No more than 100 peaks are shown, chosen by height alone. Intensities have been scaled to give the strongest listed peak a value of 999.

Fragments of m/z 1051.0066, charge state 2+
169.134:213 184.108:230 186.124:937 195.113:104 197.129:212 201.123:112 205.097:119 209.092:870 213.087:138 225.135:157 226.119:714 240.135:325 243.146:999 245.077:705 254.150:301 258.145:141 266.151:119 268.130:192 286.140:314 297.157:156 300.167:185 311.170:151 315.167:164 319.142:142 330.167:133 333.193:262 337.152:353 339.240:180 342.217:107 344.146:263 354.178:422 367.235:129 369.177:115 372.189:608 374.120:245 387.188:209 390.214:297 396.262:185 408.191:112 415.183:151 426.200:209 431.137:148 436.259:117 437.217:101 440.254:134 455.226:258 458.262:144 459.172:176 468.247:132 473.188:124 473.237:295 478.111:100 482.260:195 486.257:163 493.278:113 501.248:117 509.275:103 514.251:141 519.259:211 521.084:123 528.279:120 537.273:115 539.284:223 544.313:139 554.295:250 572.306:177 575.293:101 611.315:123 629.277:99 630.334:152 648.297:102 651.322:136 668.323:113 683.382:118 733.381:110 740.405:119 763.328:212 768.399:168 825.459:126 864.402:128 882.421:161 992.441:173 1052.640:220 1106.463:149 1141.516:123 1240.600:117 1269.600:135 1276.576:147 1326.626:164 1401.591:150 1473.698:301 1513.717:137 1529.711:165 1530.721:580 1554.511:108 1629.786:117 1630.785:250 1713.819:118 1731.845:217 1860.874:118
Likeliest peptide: NKETVGPVGIDEVDEEGKW 99%
Calculated mass: 2100.0011 Da; Precursor error: -1.2 ppm; Share of listed intensity explained: 44%; Protein: Lamin-1 (lmn-1, Q21443); Species: Caenorhabditis elegans
Ions assigned:
mz,ion
205.097,y(1)+
225.135,b(2)-H2O+
226.119,b(2)-NH3+
240.135,internal TVG-H2O
243.146,b(2)+
254.150,internal VGP
258.145,internal TVG
286.140,internal GID
297.157,internal EGK-H2O
311.170,internal GPVG
315.167,internal EGK
330.167,internal ETV
333.193,y(2)+
344.146,internal DEV
354.178,b(3)-H2O+
367.235,internal PVGI
372.189,b(3)+
374.120,internal DEE
387.188,internal ETVG
390.214,y(3)+
415.183,internal GIDE
455.226,b(4)-H2O+
458.262,internal KETV
459.172,internal DEVD
473.188,internal EVDE
473.237,b(4)+
482.260,internal PVGID
501.248,y(4)-H2O+
519.259,y(4)+
544.313,a(5)+
554.295,b(5)-H2O+
572.306,b(5)+
611.315,b(6)-H2O+
648.297,y(5)+
763.328,y(6)+
825.459,b(8)+
1106.463,y(9)+
1276.576,y(11)+
1529.711,y(14)+

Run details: The sample is from Caenorhabditis elegans. Sample details: strain: syp-4::ha(ie29); gfp::cosa-1(meIs8); genotype: HA-tagged SYP-4, GFP-tagged COSA-1; material: meiotic nuclei from germline; time: young adult (48 hours after L1); medium: peptone-enriched nematode growth medium with E. coli OP50; treatment: bait: anti-HA antibody (SYP-4::HA); extract: anti-HA immunoprecipitation, in-gel digestion. Protease: chymotrypsin.